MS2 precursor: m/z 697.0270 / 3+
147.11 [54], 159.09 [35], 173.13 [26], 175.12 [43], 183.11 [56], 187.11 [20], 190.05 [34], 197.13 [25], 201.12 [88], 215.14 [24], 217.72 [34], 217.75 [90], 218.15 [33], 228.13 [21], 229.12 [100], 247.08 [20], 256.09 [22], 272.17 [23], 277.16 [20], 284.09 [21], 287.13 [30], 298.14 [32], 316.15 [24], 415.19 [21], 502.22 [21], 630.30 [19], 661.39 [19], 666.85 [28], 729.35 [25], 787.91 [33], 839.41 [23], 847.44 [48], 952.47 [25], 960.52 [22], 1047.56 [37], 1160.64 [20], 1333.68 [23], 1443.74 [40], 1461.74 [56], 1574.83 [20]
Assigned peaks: 229.12 -> b2; 201.12 -> a2; 1461.74 -> y14; 147.11 -> y1; 847.44 -> y8; 1443.74 -> y14-H2O; 1047.56 -> y10; 218.15 -> y2; 787.91 -> y15++; 298.14 -> b3-H2O; 287.13 -> int SAQ; 666.85 -> y13++; 316.15 -> b3; 960.52 -> y9; 1160.64 -> y11; 1574.83 -> y15; 661.39 -> y6
Call: LDSAQLEGDLSLADKDVTAK [near certain, 99%]
Elemental formula: C88H149N23O35 | Explained intensity: 50% | Backbone bonds with an ion: 12 of 19 | Protein's organism: Homo sapiens

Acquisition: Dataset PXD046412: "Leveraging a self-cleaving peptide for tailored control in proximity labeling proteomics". Origin (species): Homo sapiens. Recorded for this sample: material: cells; extract: streptavidin pull-down of biotinylated proteins. The sample was digested using trypsin. Mass spectrometer used: Q Exactive HF. These are deconvoluted peaks, so an ion of higher charge, the precursor included, can appear at its 1+ m/z.